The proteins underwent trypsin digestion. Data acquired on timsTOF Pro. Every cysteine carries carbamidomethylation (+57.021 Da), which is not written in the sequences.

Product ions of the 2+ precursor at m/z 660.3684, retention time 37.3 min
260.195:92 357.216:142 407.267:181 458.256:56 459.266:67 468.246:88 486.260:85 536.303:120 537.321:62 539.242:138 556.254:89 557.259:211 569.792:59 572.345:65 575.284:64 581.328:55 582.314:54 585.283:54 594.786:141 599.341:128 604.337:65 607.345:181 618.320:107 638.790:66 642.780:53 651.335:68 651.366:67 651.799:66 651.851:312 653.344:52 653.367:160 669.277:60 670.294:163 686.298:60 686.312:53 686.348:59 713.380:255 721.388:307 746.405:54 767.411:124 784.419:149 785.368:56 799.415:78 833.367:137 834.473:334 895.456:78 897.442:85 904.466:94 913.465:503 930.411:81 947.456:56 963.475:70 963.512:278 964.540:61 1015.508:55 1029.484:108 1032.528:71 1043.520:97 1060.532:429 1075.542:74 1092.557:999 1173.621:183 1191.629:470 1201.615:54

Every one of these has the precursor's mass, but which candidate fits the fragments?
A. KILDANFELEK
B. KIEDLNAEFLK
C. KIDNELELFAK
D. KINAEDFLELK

Choice B, KIEDLNAEFLK. b and y ions matched: 2 for A, 14 for B, 6 for C and 4 for D.

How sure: very likely, 90%
Alternative assignments: KIDELNAEFLK, long shot, 5%
Matched peaks under the best match:
260.195: y2
407.267: y3
468.246: b4-H2O
486.260: b4
536.303: y4
581.328: b5-H2O
582.314: b5-NH3
599.341: b5
607.345: y5
651.366: parent-H2O²⁺
651.851: parent-NH3²⁺
713.380: b6
721.388: y6
784.419: b7
834.473: y7
895.456: b8-H2O
913.465: b8
1043.520: b9-NH3
1060.532: b9
1173.621: b10
1191.629: y10